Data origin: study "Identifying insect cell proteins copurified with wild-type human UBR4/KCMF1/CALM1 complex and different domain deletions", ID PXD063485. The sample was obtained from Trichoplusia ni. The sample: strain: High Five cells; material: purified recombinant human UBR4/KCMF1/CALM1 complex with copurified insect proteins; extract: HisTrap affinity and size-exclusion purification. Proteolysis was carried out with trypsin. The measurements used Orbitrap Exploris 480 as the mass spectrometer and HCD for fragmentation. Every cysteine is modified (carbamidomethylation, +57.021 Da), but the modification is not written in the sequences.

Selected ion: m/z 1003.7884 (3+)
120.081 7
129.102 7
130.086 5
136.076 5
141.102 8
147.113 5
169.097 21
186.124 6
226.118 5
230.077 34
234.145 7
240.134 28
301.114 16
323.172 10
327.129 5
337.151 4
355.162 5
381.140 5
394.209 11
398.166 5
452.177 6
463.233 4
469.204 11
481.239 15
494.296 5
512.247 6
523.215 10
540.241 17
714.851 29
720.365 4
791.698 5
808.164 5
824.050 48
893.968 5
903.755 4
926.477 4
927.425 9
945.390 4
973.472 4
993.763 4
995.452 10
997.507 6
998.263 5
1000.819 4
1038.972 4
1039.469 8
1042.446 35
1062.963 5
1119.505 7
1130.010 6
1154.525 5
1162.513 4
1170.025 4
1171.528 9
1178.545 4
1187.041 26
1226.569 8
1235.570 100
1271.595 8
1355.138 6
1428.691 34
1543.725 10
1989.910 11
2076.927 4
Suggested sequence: DNAPAAPPQASPFSDDPNSYRMGEFLSK (0.90)
Modified residues: none
Chemical formula: C131H193N35O45S
Monoisotopic mass: 3008.3611 Da
Precursor error: -5.9 ppm
Backbone bonds with an ion: 13 of 27
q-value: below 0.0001
Taxon: Trichoplusia ni
Neutral mass: 3008.343 Da
Annotated peaks:
120.081 7 immonium F
129.102 7 y1-H2O
130.086 5 y1-NH3
136.076 5 immonium Y
141.102 8 AP-CO internal
147.113 5 y1
169.097 21 AP internal
186.124 6 unassigned
226.118 5 PQ internal
230.077 34 b2
234.145 7 y2
240.134 28 APA internal
301.114 16 b3
323.172 10 PPQ internal
327.129 5 DPN internal
337.151 4 unassigned
355.162 5 unassigned
381.140 5 b4-NH3
394.209 11 APPQ internal
398.166 5 b4
452.177 6 b5-NH3
463.233 4 unassigned
469.204 11 b5
481.239 15 PPQAS internal
494.296 5 y4
512.247 6 a6
523.215 10 b6-NH3
540.241 17 b6
714.851 29 y12^2
720.365 4 unassigned
791.698 5 unassigned
808.164 5 unassigned
824.050 48 unassigned
893.968 5 unassigned
903.755 4 y25^3
926.477 4 unassigned
927.425 9 unassigned
945.390 4 unassigned
973.472 4 unassigned
993.763 4 unassigned
995.452 10 y17^2
997.507 6 unassigned
998.263 5 unassigned
1000.819 4 unassigned
1038.972 4 y18^2
1039.469 8 y18^2 isotope
1042.446 35 unassigned
1062.963 5 unassigned
1119.505 7 unassigned
1130.010 6 y20-NH3^2
1154.525 5 unassigned
1162.513 4 unassigned
1170.025 4 unassigned
1171.528 9 unassigned
1178.545 4 unassigned
1187.041 26 y21^2
1226.569 8 y22-H2O^2
1235.570 100 y22^2
1271.595 8 unassigned
1355.138 6 y25^2
1428.691 34 y12
1543.725 10 y13
1989.910 11 y17
2076.927 4 y18